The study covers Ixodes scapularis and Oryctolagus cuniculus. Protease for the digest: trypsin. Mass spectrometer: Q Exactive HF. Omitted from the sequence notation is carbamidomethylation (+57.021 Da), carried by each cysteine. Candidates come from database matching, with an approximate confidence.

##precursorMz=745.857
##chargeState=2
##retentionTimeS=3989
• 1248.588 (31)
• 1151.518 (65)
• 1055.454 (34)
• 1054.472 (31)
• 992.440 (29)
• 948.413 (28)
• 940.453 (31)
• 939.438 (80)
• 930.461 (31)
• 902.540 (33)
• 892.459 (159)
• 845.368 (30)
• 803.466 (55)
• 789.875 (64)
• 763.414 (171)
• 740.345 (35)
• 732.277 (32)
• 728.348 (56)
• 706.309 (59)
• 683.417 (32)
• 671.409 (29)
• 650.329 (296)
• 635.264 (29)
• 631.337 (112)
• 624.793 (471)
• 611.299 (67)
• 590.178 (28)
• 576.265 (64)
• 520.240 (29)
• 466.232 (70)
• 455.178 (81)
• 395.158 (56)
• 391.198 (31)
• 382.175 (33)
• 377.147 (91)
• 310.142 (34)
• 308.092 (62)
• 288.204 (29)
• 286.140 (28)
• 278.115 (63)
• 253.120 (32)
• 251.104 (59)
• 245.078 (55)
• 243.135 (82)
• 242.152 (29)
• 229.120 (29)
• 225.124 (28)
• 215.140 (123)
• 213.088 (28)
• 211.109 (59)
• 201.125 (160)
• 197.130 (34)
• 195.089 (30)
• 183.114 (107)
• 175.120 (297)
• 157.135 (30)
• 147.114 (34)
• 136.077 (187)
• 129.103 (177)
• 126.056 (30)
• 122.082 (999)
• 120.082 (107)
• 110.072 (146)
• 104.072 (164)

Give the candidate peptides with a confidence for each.
ELPPDQAEYCIR [near certain]

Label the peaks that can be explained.
y1 at 175.120; y2 at 288.204; y4 at 611.299; y5 at 740.345; y7 at 939.438; y8 at 1054.472; y9 at 1151.518; y9²⁺ at 576.265; y10 at 1248.588; y10²⁺ at 624.793; b2 at 243.135; b2-H2O at 225.124; a2 at 215.140; int PPD at 310.142; Y immonium at 136.077

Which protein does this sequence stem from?
F-actin cross-linking protein (A0A4D5RZ81, Ixodes scapularis), residues 850 to 861 (other genes whose proteins hold it: 1).

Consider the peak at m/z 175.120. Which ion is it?
m/z 175.120 represents y1, namely the last residue (R), charge 1+.

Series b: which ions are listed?
b2.

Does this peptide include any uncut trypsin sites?
No, none.